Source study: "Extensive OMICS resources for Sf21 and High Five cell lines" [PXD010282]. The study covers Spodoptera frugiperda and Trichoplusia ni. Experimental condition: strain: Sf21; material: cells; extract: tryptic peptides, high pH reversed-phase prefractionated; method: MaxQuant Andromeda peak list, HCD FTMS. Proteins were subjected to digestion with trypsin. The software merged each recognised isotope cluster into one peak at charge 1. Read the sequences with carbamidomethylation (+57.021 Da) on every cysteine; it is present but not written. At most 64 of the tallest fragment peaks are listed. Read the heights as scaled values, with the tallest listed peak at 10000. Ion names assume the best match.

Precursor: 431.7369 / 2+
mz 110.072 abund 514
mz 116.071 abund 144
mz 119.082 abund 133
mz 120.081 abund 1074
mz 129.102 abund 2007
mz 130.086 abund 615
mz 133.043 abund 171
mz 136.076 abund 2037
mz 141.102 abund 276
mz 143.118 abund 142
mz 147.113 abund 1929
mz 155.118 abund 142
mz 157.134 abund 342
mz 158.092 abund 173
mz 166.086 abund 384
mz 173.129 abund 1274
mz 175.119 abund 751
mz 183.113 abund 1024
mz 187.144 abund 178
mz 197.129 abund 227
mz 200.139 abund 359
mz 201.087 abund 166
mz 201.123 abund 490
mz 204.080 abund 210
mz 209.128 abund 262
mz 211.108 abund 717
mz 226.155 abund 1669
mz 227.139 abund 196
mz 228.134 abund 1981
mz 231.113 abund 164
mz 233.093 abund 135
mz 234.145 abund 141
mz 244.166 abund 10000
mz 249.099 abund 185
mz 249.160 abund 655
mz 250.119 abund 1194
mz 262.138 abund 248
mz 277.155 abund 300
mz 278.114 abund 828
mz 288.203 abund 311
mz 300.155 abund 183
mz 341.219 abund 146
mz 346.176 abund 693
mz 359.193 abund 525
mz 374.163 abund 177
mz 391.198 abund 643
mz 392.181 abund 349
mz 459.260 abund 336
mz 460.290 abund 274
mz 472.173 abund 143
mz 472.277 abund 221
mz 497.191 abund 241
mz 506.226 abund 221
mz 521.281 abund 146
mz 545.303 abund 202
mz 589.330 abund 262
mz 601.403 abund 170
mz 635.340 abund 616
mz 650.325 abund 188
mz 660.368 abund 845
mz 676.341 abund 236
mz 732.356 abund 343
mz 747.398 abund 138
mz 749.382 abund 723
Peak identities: 147.113 is y1; 244.166 is y2; 359.193 is y3; 472.277 is y4; 635.340 is y5; 749.382 is y6; 228.134 is b2; 391.198 is b3; 129.102 is y1-H2O; 130.086 is y1-NH3; 226.155 is y2-H2O; 227.139 is y2-NH3; 732.356 is y6-NH3; 211.108 is b2-NH3; 200.139 is a2; 249.160 is int(YI-CO); 250.119 is int(NY-CO); 277.155 is int(YI); 278.114 is int(NY); 392.181 is int(YID); 506.226 is int(NYID); 136.076 is immonium Y
Peptide: INYIDPK
Est. probability: 0.99
Elemental formula: C40H63N9O12
Monoisotopic mass: 861.4596 Da
Mass error: -0.4 ppm
Share of listed intensity explained: 67%
Bonds covered: 6 of 6
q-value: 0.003
Neutral mass: 861.459 Da
Order taken from the database: none